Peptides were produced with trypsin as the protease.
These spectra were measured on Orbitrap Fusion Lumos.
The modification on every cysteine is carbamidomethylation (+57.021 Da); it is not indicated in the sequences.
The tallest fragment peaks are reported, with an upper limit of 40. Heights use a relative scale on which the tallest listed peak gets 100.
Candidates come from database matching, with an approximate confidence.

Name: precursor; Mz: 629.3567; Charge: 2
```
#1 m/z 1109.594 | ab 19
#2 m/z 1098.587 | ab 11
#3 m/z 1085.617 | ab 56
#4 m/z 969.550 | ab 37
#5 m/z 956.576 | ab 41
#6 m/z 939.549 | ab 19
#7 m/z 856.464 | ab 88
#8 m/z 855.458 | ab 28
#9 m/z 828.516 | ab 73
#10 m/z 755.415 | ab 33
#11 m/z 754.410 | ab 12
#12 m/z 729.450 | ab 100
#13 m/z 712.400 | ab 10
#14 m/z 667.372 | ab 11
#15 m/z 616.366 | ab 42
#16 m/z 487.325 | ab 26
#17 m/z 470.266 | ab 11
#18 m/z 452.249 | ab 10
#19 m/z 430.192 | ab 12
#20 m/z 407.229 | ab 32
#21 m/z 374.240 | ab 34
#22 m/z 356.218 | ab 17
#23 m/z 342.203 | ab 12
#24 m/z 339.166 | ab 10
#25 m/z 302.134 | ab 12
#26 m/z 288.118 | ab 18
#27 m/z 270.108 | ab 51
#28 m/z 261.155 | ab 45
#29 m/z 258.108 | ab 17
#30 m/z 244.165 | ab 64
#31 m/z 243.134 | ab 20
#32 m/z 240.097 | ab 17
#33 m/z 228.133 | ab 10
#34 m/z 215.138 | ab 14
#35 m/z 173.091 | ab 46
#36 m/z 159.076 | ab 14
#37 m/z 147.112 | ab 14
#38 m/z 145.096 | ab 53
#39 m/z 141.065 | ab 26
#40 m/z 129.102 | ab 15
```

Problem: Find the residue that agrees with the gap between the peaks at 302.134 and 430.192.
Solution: The gap is 128.058, which matches glutamine (Q), residue mass 128.059.

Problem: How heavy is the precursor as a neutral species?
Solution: Applying (m/z − 1.00728) × 2 yields 1256.699 Da.

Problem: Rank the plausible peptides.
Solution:
#1 TAEQVLEILNK - 99%

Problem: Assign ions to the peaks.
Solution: 147.11 -> y1, 261.16 -> y2, 374.24 -> y3, 487.33 -> y4, 616.37 -> y5, 729.45 -> y6, 828.52 -> y7, 956.58 -> y8, 1085.62 -> y9, 173.09 -> b2, 302.13 -> b3, 430.19 -> b4, 129.10 -> y1-H2O, 939.55 -> y8-NH3, 145.10 -> a2, 215.14 -> internal LE-CO, 228.13 -> internal QV, 240.10 -> internal EQ-H2O, 243.13 -> internal LE, 258.11 -> internal EQ, 342.20 -> internal VLE, 356.22 -> internal LEI
Probable second peptide in the scan: GTEITSIFYPK (2+, m/z 628.33): 159.08 -> b2, 244.17 -> y2, 288.12 -> b3, 407.23 -> y3, 754.41 -> y6, 855.46 -> y7